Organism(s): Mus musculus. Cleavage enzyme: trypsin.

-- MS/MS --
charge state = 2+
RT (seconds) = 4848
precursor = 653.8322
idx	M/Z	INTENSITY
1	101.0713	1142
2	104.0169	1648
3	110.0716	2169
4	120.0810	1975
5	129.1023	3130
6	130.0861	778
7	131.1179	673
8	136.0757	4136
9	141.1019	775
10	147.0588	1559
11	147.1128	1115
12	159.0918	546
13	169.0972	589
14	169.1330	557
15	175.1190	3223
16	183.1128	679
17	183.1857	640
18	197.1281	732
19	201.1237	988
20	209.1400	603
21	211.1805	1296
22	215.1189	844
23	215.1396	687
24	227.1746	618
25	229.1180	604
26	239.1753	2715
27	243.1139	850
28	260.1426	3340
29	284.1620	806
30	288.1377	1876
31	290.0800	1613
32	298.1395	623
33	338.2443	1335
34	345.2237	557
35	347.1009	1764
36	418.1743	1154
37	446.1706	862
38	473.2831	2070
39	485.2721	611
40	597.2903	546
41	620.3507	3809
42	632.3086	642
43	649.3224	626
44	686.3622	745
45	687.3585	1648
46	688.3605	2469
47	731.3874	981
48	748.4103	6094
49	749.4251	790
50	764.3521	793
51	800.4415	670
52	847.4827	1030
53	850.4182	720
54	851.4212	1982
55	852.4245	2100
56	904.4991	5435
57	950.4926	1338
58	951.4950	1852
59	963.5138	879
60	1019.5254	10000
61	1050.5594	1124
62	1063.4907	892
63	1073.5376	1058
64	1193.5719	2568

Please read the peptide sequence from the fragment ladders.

The precursor appears at m/z 653.8322 with charge 2+; its neutral mass is 1305.650 Da.

y ions: C-terminus first, starting mass water plus a proton (19.018):
y1 175.1190: +156.1012 = R
y3 345.2237: +170.1047 = a gap that could be A + V, or G + L/I
y ion 473.2831: +128.0594 = a gap that could be Q, or A + G
y ion 620.3507: +147.0676 = F
y ion 748.4103: +128.0596 = Q
y ion 847.4827: +99.0724 = V
y ion 904.4991: +57.0164 = G
y ion 1019.5254: +115.0263 = D
y ion 1193.5719: +174.0465 = possibly S + S
From the final y ion to the full peptide (MH+): 113.09 = L/I

Putting the steps together: L[gap 174.0465]DGVQF[gap 128.0594][gap 170.1047]R. This is not a full sequence. I and L are not distinguished.

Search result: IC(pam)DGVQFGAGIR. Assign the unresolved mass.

174.0465: C(pam), 174.046 by calculation
128.0594: GA, 128.059 by calculation
170.1047: GI, 170.106 by calculation
Whole peptide: calculated 1305.650 Da, measured 1305.650.

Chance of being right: 90%
Fragment matches: 101.0713 is immonium Q; 120.0810 is immonium F; 175.1190 is y(1); 260.1426 is a(2); 288.1377 is b(2); 290.0800 is int C(pam)D; 345.2237 is y(3); 347.1009 is int C(pam)DG; 446.1706 is int C(pam)DGV; 473.2831 is y(5); 597.2903 is y(11)++; 620.3507 is y(6); 731.3874 is y(7)-NH3; 748.4103 is y(7); 847.4827 is y(8); 904.4991 is y(9); 1019.5254 is y(10); 1193.5719 is y(11)